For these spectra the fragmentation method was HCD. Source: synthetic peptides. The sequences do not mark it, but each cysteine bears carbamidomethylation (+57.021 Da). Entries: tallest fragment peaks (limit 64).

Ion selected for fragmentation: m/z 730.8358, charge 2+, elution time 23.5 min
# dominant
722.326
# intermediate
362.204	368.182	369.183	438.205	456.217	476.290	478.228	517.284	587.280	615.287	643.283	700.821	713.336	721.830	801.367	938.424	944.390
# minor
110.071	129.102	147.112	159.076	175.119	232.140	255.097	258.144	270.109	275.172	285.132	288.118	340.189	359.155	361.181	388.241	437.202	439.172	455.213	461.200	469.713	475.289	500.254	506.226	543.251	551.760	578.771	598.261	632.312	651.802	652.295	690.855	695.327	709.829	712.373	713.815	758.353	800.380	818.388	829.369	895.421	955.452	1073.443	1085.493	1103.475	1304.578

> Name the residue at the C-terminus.
Arginine, i.e. R.

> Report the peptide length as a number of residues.
Peptide length = 12 residues.

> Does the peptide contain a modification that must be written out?
Negative.

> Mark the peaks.
ion	m/z
y1	175.119
y2	232.140
y3	388.241
y4	517.284
y5	632.312
y6	818.388
y7	955.452
y7^2	478.228
y8^2	551.760
y9^2	587.280
y10^2	651.802
y11^2	695.327
b2	159.076
b3	288.118
b4	359.155
b5	506.226
b6	643.283
b7	829.369
b8	944.390
b9	1073.443
y4-17	500.254
y5-17	615.287
y6-18	800.380
y6-17	801.367
y7-17	938.424
y7-17^2	469.713
y8-17	1085.493
y8-17^2	543.251
y9-17^2	578.771
b3-18	270.109
precursor-18^2	721.830
precursor-17^2	722.326
internal FH	285.132
internal HWD	439.172
imm(H)	110.071

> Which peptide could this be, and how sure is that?
- ASEAFHWDERGR	0.99

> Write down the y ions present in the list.
y1, y2, y3, y4, y5, y6, y7, y8, y9, y10 and y11.

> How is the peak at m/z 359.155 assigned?
m/z 359.155 is b4: the first 4 residues (ASEA), charge 1+.

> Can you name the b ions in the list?
b2, b3, b4, b5, b6, b7, b8 and b9.